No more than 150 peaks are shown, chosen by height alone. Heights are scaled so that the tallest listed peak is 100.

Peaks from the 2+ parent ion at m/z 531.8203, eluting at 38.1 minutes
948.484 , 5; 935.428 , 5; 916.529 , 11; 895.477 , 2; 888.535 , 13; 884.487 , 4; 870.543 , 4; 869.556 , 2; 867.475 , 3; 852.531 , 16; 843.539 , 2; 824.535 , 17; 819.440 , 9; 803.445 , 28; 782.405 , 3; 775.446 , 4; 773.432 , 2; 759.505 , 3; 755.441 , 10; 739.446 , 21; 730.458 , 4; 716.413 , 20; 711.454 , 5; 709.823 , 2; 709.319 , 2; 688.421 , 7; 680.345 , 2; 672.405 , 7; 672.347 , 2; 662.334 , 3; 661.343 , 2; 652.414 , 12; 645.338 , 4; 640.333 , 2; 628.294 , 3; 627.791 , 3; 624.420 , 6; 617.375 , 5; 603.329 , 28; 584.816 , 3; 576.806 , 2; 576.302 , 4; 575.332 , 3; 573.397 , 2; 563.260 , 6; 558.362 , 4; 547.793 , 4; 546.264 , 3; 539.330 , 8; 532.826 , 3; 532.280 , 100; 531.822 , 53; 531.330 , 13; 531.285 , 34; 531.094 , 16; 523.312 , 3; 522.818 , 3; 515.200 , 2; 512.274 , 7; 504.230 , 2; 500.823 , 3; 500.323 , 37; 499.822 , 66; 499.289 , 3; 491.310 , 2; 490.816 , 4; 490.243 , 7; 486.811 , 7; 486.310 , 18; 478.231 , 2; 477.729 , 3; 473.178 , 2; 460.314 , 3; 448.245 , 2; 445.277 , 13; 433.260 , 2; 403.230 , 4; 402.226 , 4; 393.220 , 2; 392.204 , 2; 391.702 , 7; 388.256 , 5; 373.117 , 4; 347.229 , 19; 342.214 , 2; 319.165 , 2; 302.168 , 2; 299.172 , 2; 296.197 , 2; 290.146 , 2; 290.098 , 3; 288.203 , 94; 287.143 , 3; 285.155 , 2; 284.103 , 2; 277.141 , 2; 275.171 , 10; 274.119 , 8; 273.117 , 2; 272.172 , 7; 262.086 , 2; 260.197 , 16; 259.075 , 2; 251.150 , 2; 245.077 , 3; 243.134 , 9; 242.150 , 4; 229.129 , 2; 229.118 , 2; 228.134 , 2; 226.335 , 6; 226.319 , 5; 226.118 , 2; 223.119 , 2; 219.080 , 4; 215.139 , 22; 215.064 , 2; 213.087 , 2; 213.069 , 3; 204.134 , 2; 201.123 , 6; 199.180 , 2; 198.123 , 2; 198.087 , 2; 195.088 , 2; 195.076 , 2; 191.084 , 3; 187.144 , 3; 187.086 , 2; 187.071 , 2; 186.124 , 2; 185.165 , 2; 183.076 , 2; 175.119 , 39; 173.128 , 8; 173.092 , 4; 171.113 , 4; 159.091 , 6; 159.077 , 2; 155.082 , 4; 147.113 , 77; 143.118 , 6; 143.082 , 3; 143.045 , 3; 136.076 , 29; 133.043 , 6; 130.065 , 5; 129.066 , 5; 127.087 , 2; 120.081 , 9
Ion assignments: y1 +K at 147.113 | y2 +L at 260.197 | y3 +S at 347.229 | y4 +I at 460.314 | y5 +L at 573.397 | y7 +SV at 759.505 | b4 at 490.243 | b5 +L at 603.329 | b5 2+ at 302.168 | b6 +I at 716.413 | b7 +S at 803.445 | b7 2+ at 402.226 | b8 +L at 916.529 | b5-CH4SO at 539.330 | b6-CH4SO at 652.414 | b7-CH4SO at 739.446 | b7-H2O 2+ at 393.220 | b8-CH4SO at 852.531 | a5 at 575.332 | a6 at 688.421 | a7 at 775.446 | a8 at 888.535 | parent-CH4SO 2+ at 499.822 | parent-H2O 2+ at 522.818 | parent-NH3 2+ at 523.312 | parent 2+ at 531.822 | parent-CH4SO 2+ M+1 at 500.323 | parent-CH4SO 2+ M+2 at 500.823
Match: M[+15.9949]RSVLISLK
Match confidence: 0.99
Modified residues: oxidation on M1 | Elemental formula: C46H87N13O13S | Cleavages seen: 6 of 8 | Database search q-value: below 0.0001 | Source protein: Clathrin light chain A (Clta, P08081) | Precursor neutral mass: 1061.626 Da

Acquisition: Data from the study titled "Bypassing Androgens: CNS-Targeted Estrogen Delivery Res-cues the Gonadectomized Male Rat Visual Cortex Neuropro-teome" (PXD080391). The biological material was derived from Rattus norvegicus. Recorded for this sample: strain: Brown Norway; material: visual cortex; treatment: orchiectomy. Digestion enzyme: trypsin. MS used: Orbitrap Exploris 480.